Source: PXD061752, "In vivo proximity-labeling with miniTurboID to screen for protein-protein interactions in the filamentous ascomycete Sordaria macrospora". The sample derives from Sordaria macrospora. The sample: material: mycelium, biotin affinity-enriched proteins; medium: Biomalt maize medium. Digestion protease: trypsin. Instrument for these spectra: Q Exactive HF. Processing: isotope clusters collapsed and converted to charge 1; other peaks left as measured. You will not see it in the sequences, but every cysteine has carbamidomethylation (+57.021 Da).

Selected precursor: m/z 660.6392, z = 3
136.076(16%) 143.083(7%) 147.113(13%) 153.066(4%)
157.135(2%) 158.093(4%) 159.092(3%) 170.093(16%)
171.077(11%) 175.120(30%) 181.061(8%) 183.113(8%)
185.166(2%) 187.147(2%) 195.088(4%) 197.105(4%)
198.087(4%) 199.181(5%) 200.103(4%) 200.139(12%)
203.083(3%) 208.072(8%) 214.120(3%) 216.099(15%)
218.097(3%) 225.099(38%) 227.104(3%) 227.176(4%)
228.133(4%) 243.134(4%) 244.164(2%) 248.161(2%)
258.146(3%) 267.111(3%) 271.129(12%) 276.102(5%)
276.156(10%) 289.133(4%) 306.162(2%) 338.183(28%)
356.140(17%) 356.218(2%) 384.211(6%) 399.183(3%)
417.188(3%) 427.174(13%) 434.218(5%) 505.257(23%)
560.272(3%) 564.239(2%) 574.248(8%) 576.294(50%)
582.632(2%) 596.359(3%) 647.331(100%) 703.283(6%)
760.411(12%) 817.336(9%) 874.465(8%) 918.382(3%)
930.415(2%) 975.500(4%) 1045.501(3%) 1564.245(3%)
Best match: SHMAFENTSTNIAAAQMR
Confidence in the match: firm, 99%
Modifications: none | Formula: C81H130N26O28S2 | Calculated monoisotopic mass: 1978.8989 Da | Error: -1.6 ppm | Bonds covered: 16 of 17 | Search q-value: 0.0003 | Precursor neutral mass: 1978.896 Da
Peak labels: 647.331 y6 | 576.294 y5 | 225.099 b2 | 175.120 y1 | 505.257 y4 | 356.140 b3 | 216.099 internal NT | 427.174 b4 | 760.411 y7 | 200.139 internal NI-CO | 817.336 b7 | 874.465 y8 | 574.248 b5 | 143.083 internal AA | 703.283 b6 | 434.218 y3 | 200.103 internal AQ | 158.093 y1-NH3 | 198.087 internal NT-H2O | 289.133 y2-NH3 | 975.500 y9 | 197.105 a2 | 228.133 internal NI | 918.382 b8 | 1045.501 y10-NH3 | 399.183 a4 | 417.188 y3-NH3 | 214.120 internal AAA | 306.162 y2